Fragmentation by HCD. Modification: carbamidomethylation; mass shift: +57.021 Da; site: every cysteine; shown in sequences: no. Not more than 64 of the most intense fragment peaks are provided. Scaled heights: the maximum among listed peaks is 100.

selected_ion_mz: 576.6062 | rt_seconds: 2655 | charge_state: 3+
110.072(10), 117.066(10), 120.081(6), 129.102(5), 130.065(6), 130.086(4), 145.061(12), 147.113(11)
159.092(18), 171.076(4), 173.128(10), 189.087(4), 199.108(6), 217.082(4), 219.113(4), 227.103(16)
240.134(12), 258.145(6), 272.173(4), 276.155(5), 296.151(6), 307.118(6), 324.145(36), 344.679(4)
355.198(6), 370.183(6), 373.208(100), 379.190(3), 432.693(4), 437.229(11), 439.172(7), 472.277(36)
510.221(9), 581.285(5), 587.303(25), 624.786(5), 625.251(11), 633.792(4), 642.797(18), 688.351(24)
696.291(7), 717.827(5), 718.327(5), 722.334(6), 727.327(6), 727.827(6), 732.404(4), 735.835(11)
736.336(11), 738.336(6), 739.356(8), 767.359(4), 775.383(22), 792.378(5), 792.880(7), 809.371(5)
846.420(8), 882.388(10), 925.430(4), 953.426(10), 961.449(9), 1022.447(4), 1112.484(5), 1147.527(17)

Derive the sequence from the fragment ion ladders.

With m/z 576.6062 and charge 3+, the precursor has a neutral mass of 1726.797 Da.

y ladder from the C-terminus, baseline water + proton = 19.018:
y1 147.113: +128.095 = K
y2 276.155: +129.042 = E
y3 373.208: +97.053 = P
y4 472.277: +99.069 = V
y5 587.303: +115.026 = D
y6 688.351: +101.048 = T
y7 775.383: +87.032 = S
y8 846.420: +71.037 = A
y9 961.449: +115.029 = D
y10 1147.527: +186.078 = W
The whole peptide (MH+) lies 580.28 above the last y ion, matching an unresolved gap

b series from the N-terminal end, starting value H+ (1.007):
b2 145.061: +144.054 = a mass that would fit G + S
b3 258.145: +113.084 = L/I
b5 581.285: +323.140 = a mass that would fit H + W
b6 767.359: +186.074 = W
b7 882.388: +115.029 = D
b8 953.426: +71.038 = A

Together the steps give <144.054>L<323.140>WDASTDVPEK, with each open stretch written as its mass. Each L may be isoleucine.

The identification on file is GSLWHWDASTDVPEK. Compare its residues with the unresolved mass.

144.054 Da is GS, whose residues add up to 144.053.
323.140 Da is WH, whose residues add up to 323.138.
Its calculated mass is 1726.795 Da, and the precursor gives 1726.797.

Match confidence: very high, 99%
Ion assignments: 110.072 immonium H, 117.066 a2, 129.102 y1-H2O, 130.086 y1-NH3, 145.061 b2, 147.113 y1, 159.092 immonium W, 171.076 internal ST-H2O, 189.087 internal ST, 199.108 internal PE-CO, 217.082 internal TD, 227.103 internal PE, 240.134 b3-H2O, 258.145 b3, 276.155 y2, 296.151 internal WH-CO, 324.145 internal WH, 344.679 y6++, 355.198 y3-H2O, 373.208 y3, 379.190 y7-H2O++, 432.693 b7-H2O++, 437.229 internal LWH, 439.172 internal HWD, 472.277 y4, 510.221 internal WHW, 581.285 b5, 587.303 y5, 625.251 internal WHWD, 633.792 y11-H2O++, 642.797 y11++, 688.351 y6, 717.827 b13-H2O++, 718.327 b13-H2O++ iso1, 727.327 y12-NH3++, 727.827 y12-NH3++ iso1, 735.835 y12++, 736.336 y12++ iso1, 767.359 b6, 775.383 y7, 792.378 y13++, 792.880 y13++ iso1, 846.420 y8, 882.388 b7, 925.430 a8, 953.426 b8, 961.449 y9, 1022.447 b9-H2O, 1147.527 y10